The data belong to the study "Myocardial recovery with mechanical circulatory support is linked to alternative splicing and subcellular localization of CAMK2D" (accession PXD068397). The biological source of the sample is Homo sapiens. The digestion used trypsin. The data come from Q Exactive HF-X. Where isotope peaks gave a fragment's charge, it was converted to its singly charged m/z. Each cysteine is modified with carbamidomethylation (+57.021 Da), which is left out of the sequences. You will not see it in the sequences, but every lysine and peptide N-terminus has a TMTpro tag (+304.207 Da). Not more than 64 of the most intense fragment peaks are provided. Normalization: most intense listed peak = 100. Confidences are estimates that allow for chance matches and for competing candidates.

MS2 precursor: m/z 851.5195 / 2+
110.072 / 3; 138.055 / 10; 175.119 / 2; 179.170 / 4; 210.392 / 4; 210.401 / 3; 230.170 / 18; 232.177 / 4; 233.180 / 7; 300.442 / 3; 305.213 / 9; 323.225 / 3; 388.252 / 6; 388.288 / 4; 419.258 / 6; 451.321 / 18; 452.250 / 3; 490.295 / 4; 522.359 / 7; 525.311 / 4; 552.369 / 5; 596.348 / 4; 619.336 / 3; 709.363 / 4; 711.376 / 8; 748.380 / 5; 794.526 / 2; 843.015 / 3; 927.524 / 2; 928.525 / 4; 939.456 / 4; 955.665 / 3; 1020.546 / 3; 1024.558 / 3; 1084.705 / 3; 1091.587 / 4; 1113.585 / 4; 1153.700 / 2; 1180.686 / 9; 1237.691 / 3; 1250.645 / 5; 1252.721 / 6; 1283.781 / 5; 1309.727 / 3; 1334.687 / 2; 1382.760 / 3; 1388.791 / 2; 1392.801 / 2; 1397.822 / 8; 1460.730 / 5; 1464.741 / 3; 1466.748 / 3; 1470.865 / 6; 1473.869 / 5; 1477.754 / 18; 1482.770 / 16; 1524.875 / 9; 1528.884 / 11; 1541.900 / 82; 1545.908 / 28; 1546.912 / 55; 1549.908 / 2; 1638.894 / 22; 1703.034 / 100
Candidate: NAEEKAK
How sure: very likely, 90%
Mods: only the fixed ones
Monoisotopic mass: 1701.0243 Da
Mass error: +0.1 ppm
Share of listed intensity explained: 11%
Bonds covered: 6 of 6
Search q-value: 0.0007
Residues the ladder does not order: none
Interpreted peaks:
110.072 / 3 unknown; 138.055 / 10 unknown; 175.119 / 2 unknown; 179.170 / 4 unknown; 210.392 / 4 unknown; 210.401 / 3 unknown; 230.170 / 18 unknown; 232.177 / 4 unknown; 233.180 / 7 unknown; 300.442 / 3 unknown; 305.213 / 9 whole tag; 323.225 / 3 unknown; 388.252 / 6 unknown; 388.288 / 4 unknown; 419.258 / 6 b1; 451.321 / 18 y1; 452.250 / 3 unknown; 490.295 / 4 b2; 522.359 / 7 y2; 525.311 / 4 unknown; 552.369 / 5 unknown; 596.348 / 4 unknown; 619.336 / 3 b3; 709.363 / 4 unknown; 711.376 / 8 unknown; 748.380 / 5 b4; 794.526 / 2 unknown; 843.015 / 3 unknown; 927.524 / 2 unknown; 928.525 / 4 unknown; 939.456 / 4 unknown; 955.665 / 3 unknown; 1020.546 / 3 unknown; 1024.558 / 3 unknown; 1084.705 / 3 unknown; 1091.587 / 4 unknown; 1113.585 / 4 unknown; 1153.700 / 2 unknown; 1180.686 / 9 b5; 1237.691 / 3 unknown; 1250.645 / 5 unknown; 1252.721 / 6 unknown; 1283.781 / 5 y6; 1309.727 / 3 unknown; 1334.687 / 2 unknown; 1382.760 / 3 unknown; 1388.791 / 2 unknown; 1392.801 / 2 unknown; 1397.822 / 8 unknown; 1460.730 / 5 unknown; 1464.741 / 3 unknown; 1466.748 / 3 unknown; 1470.865 / 6 unknown; 1473.869 / 5 unknown; 1477.754 / 18 unknown; 1482.770 / 16 unknown; 1524.875 / 9 unknown; 1528.884 / 11 unknown; 1541.900 / 82 unknown; 1545.908 / 28 unknown; 1546.912 / 55 unknown; 1549.908 / 2 unknown; 1638.894 / 22 unknown; 1703.034 / 100 unknown